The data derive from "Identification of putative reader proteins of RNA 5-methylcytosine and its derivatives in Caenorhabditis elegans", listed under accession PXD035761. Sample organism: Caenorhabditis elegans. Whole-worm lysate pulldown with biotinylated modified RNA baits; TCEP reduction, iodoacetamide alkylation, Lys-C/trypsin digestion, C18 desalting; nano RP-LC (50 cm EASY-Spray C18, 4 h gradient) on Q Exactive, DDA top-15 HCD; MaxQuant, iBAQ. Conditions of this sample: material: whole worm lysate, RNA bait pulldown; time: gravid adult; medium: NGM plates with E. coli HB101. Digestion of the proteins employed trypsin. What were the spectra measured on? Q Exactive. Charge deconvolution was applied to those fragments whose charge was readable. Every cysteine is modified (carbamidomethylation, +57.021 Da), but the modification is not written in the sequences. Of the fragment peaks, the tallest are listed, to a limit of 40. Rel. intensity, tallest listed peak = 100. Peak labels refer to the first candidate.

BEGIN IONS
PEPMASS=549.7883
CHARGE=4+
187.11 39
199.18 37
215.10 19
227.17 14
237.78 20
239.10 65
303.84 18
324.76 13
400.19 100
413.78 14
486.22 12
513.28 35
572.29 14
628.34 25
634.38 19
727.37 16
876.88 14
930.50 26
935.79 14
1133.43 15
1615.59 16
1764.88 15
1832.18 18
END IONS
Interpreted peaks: 930.50 = y7, 628.34 = y10++, 400.19 = b3, 513.28 = b4, 727.37 = b6
Leading candidate: RQDIVDVDPDLLLQEYHK
ID confidence: 0.90
Could also be: none
Modifications: none
Monoisotopic mass: 2195.1222 Da
Matched intensity: 35%
Source protein: Cullin-2 (cul-2, Q17390)
Position in protein: 91-108
Species: Caenorhabditis elegans
Precursor neutral mass: 2195.124 Da
Order not fixed by the main ion series: R1-D3, V5-D6, V7-D8, P9-L11, L12-K18